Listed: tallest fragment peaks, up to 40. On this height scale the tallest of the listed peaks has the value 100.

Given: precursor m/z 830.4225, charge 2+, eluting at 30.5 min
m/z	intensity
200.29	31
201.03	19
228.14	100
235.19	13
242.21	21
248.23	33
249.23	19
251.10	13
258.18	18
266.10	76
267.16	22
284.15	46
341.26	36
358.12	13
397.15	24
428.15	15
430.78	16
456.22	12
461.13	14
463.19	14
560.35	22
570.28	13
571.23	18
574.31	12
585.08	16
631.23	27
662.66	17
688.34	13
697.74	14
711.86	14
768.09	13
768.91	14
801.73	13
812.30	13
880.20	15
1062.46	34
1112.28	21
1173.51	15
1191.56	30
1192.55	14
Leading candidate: NIIQESQTDAYIHK
Assignment confidence: near certain
Runners-up: none found
Modified residues: none | Calculated mass: 1658.8264 Da | Bonds covered: 8 of 13 | Protein: Asparagine synthetase [glutamine-hydrolyzing] 1 (asnB, P54420) | Residues: 565-578 | Organism: Bacillus subtilis | Order not shown by the fragments: N1-I2, S6-D9, H13-K14
Annotation: b(2) at 228.14, y(2)-H2O at 266.10, y(2) at 284.15, b(3) at 341.26, y(9) at 1062.46, a(2) at 200.29, y(10) at 1191.56, y(5) at 631.23, y(3) at 397.15, y(4) at 560.35, y(10)-H2O at 1173.51, y(10) M+1 at 1192.55, a(5) at 570.28

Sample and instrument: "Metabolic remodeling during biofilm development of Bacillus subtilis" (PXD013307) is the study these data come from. Organism: Bacillus subtilis subsp. subtilis NCIB 3610 = ATCC 6051 = DSM 10. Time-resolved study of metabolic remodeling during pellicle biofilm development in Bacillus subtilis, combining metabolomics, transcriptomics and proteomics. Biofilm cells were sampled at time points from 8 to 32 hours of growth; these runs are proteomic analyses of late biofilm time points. Sample details: strain: NCIB 3610; material: pellicle biofilm cells; time: 32 h. The digest was prepared with trypsin. Ions fragmented via HCD. Fragments were measured at unit resolution, so match them within 0.5 m/z.